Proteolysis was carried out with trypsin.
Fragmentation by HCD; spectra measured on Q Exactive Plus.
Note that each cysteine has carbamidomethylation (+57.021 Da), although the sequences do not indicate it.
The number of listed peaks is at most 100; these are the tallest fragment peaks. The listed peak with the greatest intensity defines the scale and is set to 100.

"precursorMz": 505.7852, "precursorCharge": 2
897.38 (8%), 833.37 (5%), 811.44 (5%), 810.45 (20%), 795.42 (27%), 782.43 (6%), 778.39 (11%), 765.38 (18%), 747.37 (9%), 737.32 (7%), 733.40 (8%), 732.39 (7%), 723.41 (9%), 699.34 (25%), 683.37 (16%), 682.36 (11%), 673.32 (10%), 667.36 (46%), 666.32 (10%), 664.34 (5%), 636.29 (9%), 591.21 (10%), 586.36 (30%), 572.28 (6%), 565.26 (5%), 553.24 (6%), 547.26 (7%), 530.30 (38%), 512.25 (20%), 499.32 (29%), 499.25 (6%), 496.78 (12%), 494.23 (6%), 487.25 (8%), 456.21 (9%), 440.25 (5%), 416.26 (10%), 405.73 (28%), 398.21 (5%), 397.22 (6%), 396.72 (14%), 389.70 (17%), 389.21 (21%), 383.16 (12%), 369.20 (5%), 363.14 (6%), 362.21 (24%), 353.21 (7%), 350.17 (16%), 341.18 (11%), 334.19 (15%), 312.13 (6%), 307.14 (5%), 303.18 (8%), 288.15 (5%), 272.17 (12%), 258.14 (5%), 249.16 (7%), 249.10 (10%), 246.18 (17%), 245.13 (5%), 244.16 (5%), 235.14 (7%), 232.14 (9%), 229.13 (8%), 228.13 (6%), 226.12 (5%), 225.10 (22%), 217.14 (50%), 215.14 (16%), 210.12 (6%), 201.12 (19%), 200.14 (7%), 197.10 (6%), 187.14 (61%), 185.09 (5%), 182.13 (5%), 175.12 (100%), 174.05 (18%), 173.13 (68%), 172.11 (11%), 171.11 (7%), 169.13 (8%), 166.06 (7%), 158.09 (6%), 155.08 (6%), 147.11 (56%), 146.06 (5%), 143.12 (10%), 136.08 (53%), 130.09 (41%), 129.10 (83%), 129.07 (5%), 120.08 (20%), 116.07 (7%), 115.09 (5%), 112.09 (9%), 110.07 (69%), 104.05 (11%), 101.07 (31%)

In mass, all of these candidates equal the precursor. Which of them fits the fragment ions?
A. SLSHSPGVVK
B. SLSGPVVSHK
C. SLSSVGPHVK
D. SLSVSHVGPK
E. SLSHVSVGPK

The answer is A, SLSHSPGVVK.

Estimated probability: 0.99
Peak assignments:
ion	m/z
y1-H2O	129.10
immonium H	110.07
a2	173.13
y1	147.11
y1-NH3	130.09
y6	586.36
y5	499.32
y8++	405.73
y7++	362.21
b5	512.25
y8	810.45
b2	201.12
y2	246.18
y8-H2O++	396.72
prec-H2O++	496.78
internal SPGV	341.18
b7	666.32
y7	723.41
b8-H2O	747.37
b5-H2O	494.23
internal SHS	312.13